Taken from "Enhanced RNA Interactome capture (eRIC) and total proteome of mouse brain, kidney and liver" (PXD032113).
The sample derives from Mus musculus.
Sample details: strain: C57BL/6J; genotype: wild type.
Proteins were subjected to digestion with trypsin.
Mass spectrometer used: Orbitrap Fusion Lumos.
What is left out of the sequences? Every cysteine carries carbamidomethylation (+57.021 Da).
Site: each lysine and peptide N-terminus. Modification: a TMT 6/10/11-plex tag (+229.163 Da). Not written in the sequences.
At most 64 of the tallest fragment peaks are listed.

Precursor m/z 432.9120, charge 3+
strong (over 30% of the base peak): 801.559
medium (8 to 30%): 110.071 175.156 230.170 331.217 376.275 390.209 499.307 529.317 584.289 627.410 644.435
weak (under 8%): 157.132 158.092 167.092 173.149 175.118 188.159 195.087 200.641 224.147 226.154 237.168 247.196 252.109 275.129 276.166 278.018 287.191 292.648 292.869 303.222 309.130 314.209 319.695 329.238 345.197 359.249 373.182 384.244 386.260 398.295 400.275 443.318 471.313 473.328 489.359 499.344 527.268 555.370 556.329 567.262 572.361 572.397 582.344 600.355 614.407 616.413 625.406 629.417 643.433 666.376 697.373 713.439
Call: TPATLGHNTR
Probability correct: 99%
Modified residues: only the fixed ones
Theoretical neutral mass: 1295.7149 Da
Precursor mass error: -0.6 ppm
Intensity explained: 36%
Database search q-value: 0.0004
Precursor neutral mass: 1295.714 Da
Order not shown by the fragments: P2-A3
Identified fragments: y1 175.118; y2 276.166; y3 390.209; y4 527.268; y5 584.289; y5²⁺ 292.648; y6 697.373; b1 331.217; b3 499.307; b4 600.355; b5 713.439; y1-NH3 158.092; y3-NH3 373.182; y5-NH3 567.262; b4-H2O 582.344; a1 303.222; a2 400.275; a3 471.313; a4 572.361; internal-GHN 309.130; immonium H 110.071; cleaved tag 230.170